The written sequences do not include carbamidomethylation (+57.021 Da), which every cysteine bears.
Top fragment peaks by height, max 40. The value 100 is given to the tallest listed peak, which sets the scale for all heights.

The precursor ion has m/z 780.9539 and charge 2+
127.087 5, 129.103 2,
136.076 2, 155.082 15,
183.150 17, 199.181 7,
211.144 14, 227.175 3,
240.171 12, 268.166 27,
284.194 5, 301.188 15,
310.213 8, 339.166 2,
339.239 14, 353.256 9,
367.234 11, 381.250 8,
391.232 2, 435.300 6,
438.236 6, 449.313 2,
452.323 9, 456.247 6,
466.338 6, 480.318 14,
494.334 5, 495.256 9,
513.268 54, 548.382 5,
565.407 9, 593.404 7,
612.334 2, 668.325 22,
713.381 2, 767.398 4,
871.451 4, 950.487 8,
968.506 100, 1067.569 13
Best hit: LLGPIVPGTTVPN[+0.9840]GPK
Certainty: confident, 98%
Formula: C72H121N17O21
Mass error: +0.6 ppm
Backbone bonds with an ion: 10 of 15
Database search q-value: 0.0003
Protein match: 2-methylcitrate dehydratase (BJF96_g2547, A0A444RX95)
Location: 126-141
Observed mass: 1559.893 Da
Peak assignments:
ion	m/z
internal-GP-CO	127.087
y1-H2O	129.103
internal-GP	155.082
internal-PI-CO	183.150
a2	199.181
internal-PI	211.144
b2	227.175
internal-LGP	268.166
b3	284.194
y3	301.188
internal-PIV	310.213
a4	353.256
internal-GPIV	367.234
b4	381.250
internal-PGTTV	456.247
a5	466.338
b5	494.334
y5	513.268
a6	565.407
b6	593.404
y6	612.334
y7	713.381
y9	871.451
y10-H2O	950.487
y10	968.506
y11	1067.569

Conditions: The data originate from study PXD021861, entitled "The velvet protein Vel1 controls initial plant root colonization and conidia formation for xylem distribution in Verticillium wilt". Species sampled: Verticillium dahliae JR2. The proteins underwent trypsin digestion. The spectra were recorded on Q Exactive HF. The software merged each recognised isotope cluster into one peak at charge 1.